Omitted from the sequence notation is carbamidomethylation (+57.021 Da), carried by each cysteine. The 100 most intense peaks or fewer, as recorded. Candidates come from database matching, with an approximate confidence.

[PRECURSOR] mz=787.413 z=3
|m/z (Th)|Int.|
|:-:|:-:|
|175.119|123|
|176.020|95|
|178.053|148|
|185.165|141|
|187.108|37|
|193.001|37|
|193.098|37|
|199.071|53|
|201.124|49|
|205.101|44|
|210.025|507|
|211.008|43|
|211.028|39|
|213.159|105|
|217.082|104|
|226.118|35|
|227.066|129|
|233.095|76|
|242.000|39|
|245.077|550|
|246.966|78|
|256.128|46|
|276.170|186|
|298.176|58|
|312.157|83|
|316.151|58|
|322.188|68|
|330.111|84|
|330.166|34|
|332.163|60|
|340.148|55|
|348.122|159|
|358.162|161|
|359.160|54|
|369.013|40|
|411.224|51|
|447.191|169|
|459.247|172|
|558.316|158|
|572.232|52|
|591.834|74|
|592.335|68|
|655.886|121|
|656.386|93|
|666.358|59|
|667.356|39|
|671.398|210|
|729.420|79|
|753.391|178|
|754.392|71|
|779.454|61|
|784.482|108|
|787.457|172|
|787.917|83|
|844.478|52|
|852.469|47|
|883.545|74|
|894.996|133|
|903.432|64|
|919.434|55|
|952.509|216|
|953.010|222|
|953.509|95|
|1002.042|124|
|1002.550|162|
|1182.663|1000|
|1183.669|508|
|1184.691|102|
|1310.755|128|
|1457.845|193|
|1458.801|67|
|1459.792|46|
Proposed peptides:
1. EDIVDTMVFKPSDVLLVHFR	99%
Mods: none
Chemical formula: C108H170N26O31S
Bond coverage: 15 of 19
Protein: Ataxin-2-like protein (Atxn2l, Q7TQH0)
Measured neutral mass: 2359.217 Da
Fragment ions: y1 (175.119); internal-IV-CO (185.165); internal-TM-CO (205.101); internal-IV (213.159); a2 (217.082); b2-H2O (227.066); internal-TM (233.095); b2 (245.077); internal-FK (276.170); internal-VDT (316.151); y2 (322.188); internal-DTM-H2O (330.111); a3 (330.166); internal-TMV (332.163); b3-H2O (340.148); internal-DTM (348.122); b3 (358.162); internal-VDTM (447.191); y3 (459.247); y4 (558.316); y10++ (591.834); y10++ 13C (592.335); y11++ (655.886); y11++ 13C (656.386); y5 (671.398); y12++ (729.420); y6 (784.482); y14++ (844.478); y7 (883.545); y15++ (894.996); y16++ (952.509); y16++ 13C (953.010); y16++ 13C2 (953.509); y17++ (1002.042); y17++ 13C (1002.550); y10 (1182.663); y10 13C (1183.669); y11 (1310.755)

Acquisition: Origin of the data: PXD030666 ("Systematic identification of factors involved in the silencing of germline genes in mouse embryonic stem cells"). The sample comes from Mus musculus. Digestion of the proteins employed trypsin. Which instrument? Q Exactive Plus.